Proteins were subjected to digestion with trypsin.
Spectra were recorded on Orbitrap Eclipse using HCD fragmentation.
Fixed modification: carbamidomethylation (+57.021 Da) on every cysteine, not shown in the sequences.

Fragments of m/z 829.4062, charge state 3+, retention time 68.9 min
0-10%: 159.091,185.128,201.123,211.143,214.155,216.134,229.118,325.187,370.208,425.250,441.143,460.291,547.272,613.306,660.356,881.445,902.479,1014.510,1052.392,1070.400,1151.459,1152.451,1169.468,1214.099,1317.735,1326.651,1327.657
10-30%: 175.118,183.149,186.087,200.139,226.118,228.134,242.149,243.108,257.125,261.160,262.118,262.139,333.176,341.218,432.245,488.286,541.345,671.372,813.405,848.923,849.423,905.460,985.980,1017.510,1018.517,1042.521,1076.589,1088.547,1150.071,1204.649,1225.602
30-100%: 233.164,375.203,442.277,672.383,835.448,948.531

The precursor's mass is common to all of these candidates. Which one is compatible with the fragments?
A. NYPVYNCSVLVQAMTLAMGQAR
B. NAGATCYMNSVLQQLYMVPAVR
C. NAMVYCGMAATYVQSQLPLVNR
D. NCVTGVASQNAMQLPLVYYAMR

NAGATCYMNSVLQQLYMVPAVR, candidate B.

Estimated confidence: 99%
Assignments: 175.118 y1, 186.087 b2, 243.108 b3, 341.218 internal-VLQ, 370.208 internal-LQQ, 425.250 y4-NH3, 442.277 y4, 541.345 y5, 672.383 y6, 835.448 y7, 948.531 y8, 1052.392 b10-H2O, 1070.400 b10, 1076.589 y9, 1151.459 b11-H2O, 1152.451 b11-NH3, 1169.468 b11, 1204.649 y10, 1317.735 y11
Likely interfering peptide: LFNLIASKQTNLCLAADLTHADEILDVADK (4+), giving 261.160 b2, 262.139 y2, 333.176 y3, 375.203 b3, 432.245 y4, 488.286 b4, 547.272 y5, 660.356 y6, 902.479 y8, 1017.510 y9, 1088.547 y10, 1225.602 y11, 1326.651 y12